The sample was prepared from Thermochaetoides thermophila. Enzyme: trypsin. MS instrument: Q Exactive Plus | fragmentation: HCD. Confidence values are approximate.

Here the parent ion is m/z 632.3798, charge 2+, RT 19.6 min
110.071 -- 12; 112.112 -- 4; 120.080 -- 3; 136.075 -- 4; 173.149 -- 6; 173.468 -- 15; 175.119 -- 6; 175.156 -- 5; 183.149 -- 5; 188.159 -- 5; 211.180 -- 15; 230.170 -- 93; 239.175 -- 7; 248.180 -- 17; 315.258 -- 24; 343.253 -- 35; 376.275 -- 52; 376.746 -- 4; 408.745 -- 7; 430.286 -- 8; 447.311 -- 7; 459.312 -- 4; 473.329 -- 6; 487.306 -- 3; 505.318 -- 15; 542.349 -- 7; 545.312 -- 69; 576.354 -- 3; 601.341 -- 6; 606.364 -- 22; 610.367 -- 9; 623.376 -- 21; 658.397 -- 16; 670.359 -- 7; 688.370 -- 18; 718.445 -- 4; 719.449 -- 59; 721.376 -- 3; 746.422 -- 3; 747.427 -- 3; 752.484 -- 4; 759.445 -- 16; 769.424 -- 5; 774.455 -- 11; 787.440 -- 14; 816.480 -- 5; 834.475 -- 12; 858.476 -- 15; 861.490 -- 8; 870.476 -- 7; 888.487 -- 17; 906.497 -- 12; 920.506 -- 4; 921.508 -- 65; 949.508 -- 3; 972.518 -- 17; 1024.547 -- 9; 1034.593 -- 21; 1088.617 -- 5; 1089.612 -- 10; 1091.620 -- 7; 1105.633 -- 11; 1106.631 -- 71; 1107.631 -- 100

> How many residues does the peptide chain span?
7 amino acid residues.

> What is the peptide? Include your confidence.
1) (tmt)-ISDLTEK(tmt) (0.99)

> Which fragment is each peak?
intact tag 230.170; a1 315.258; b1 343.253; y1 376.275; b2 430.286; y2-H2O 487.306; y2 505.318; b3 545.312; y3 606.364; prec-H2O++ 623.376; b4 658.397; y4 719.449; b5 759.445; y5 834.475; b6-H2O 870.476; b6 888.487; y6 921.508

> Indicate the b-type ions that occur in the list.
b1, b2, b3, b4, b5 and b6.

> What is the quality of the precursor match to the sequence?
Calc. m/z 632.3817, error -2.9 ppm.